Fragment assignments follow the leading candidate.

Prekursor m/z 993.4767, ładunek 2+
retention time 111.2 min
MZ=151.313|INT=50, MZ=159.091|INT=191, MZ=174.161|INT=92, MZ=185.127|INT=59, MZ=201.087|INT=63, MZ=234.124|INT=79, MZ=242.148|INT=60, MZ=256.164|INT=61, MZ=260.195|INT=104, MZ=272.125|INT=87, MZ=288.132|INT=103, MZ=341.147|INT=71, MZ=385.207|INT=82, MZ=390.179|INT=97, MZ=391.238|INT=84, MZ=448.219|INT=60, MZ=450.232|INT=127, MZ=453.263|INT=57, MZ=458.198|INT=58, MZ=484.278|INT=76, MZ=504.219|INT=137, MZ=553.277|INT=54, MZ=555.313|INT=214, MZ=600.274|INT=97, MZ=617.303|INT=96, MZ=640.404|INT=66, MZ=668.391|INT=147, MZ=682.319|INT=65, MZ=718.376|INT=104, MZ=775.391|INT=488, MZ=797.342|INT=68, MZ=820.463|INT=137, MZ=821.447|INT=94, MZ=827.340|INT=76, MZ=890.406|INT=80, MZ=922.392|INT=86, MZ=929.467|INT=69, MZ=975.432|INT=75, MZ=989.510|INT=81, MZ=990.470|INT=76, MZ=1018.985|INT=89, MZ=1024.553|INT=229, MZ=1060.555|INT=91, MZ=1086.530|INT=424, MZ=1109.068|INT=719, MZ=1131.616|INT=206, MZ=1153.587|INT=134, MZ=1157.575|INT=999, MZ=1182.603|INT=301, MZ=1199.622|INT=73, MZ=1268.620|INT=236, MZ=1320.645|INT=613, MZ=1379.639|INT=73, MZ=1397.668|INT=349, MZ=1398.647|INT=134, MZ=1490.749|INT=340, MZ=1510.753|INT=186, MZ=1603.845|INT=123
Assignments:
- 159.091: immonium W
- 260.195: y2
- 272.125: b3-H2O
- 391.238: y3
- 820.463: y8
- 1024.553: y10
- 1153.587: y11
- 1268.620: y12
- 1379.639: y13-H2O
- 1397.668: y13
- 1510.753: y14
Shortlist: {"TSTWLEDEGFGATTVMLK": "90%"}
PTMs: none
Chemical formula: C88H136N20O30S
Calculated mass: 1984.9452 Da
Matched intensity: 19%
Backbone bonds with an ion: 8 of 17
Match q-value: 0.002
Neutral mass: 1984.939 Da
Termini: one end was not made by the enzyme

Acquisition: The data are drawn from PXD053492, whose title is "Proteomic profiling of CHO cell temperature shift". Sample species: Cricetulus griseus. Sample details: strain: CHO-K1 (monoclonal antibody producing); material: cells; medium: SFM-II; treatment: temperature shift to 31 °C. Proteolytic enzyme: trypsin. Acquisition: HCD on Orbitrap Eclipse.